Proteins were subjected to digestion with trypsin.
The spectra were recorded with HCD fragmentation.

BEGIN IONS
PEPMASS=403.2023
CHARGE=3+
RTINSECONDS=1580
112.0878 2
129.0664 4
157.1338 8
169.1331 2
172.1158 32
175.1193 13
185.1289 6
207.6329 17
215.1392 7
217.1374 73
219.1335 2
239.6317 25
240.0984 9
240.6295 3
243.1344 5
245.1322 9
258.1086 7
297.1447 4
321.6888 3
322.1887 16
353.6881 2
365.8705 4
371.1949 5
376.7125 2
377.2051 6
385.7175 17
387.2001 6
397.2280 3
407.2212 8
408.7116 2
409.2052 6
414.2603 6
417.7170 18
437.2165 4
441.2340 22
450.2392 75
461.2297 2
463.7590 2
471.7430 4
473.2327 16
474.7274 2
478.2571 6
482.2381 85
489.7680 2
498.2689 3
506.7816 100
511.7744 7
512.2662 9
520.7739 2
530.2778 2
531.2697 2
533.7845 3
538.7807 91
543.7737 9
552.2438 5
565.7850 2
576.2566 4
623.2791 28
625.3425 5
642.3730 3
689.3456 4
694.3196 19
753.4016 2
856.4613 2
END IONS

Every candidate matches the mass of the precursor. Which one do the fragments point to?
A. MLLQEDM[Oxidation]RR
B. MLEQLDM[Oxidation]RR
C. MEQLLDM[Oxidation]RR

The answer is B. Matched ions (b and y): 7 for A, 9 for B and 6 for C.

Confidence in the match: 99%
Fragment matches: Imm-R-NH3 (112.0878); y1 (175.1193); y3-CH4SO²⁺ (207.6329); int. LE-CO (215.1392); a2 (217.1374); y3²⁺ (239.6317); int. EQ-H2O (240.0984); int. LE (243.1344); b2 (245.1322); int. EQ (258.1086); y4²⁺ (297.1447); y5-CH4SO²⁺ (321.6888); y5²⁺ (353.6881); int. LEQ (371.1949); y6-CH4SO²⁺ (385.7175); y6-H2O²⁺ (408.7116); y6-NH3²⁺ (409.2052); y3-CH4SO (414.2603); y6²⁺ (417.7170); y7-CH4SO²⁺ (450.2392); y3-NH3 (461.2297); y7-H2O²⁺ (473.2327); y3 (478.2571); y7²⁺ (482.2381); y8-CH4SO²⁺ (506.7816); y8²⁺ (538.7807); y4-NH3 (576.2566); y5-CH4SO (642.3730); y5-NH3 (689.3456)